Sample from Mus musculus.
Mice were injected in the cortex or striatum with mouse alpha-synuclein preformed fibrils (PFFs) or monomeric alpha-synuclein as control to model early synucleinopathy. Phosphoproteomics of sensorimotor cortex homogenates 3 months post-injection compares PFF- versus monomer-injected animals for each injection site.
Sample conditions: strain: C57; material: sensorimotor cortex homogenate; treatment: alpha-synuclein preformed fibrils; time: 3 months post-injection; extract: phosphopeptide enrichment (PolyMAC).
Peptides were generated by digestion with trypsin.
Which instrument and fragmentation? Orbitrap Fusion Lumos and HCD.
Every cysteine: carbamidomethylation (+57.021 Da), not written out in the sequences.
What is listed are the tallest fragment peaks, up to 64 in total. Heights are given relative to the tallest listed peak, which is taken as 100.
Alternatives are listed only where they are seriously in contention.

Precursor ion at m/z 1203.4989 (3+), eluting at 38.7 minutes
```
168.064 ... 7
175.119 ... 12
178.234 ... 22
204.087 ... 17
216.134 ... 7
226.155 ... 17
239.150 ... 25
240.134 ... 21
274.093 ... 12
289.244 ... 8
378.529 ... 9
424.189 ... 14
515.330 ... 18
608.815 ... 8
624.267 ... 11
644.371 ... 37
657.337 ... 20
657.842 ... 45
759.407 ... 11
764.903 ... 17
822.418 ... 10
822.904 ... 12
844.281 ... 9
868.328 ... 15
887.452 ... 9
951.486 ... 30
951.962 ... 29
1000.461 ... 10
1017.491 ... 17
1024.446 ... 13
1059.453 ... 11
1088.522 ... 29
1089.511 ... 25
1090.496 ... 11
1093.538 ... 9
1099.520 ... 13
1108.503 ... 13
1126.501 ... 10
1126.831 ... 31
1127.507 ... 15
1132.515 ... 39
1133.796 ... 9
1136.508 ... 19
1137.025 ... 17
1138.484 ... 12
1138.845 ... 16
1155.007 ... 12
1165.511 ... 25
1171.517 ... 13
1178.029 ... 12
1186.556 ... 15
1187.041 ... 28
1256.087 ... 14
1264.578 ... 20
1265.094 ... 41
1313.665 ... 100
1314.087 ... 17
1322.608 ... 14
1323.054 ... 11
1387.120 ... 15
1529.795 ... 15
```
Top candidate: QKS(ph)DAEEDGVTGS(ph)QDEEDSKPKAEEDEILNR, tentative, 50%; or QKS(ph)DAEEDGVT(ph)GSQDEEDSKPKAEEDEILNR, doubtful, 30%; or QKSDAEEDGVT(ph)GS(ph)QDEEDSKPKAEEDEILNR, doubtful, 10%
Protein match: Calnexin (Canx, P35564)
Residues: 551-581
Species: Mus musculus
Interpreted peaks for the leading candidate: 175.119 -> y(1), 515.330 -> y(4), 644.371 -> y(5), 759.407 -> y(6), 1017.491 -> y(8), 1088.522 -> y(9), 608.815 -> y(10)^2, 1313.665 -> y(11), 657.337 -> y(11)^2, 764.903 -> y(13)^2, 822.418 -> y(14)^2, 1000.461 -> y(8)-17, 1186.556 -> y(21)-98^2, 1264.578 -> y(23)-98^2, 239.150 -> b(2)-18, 240.134 -> b(2)-17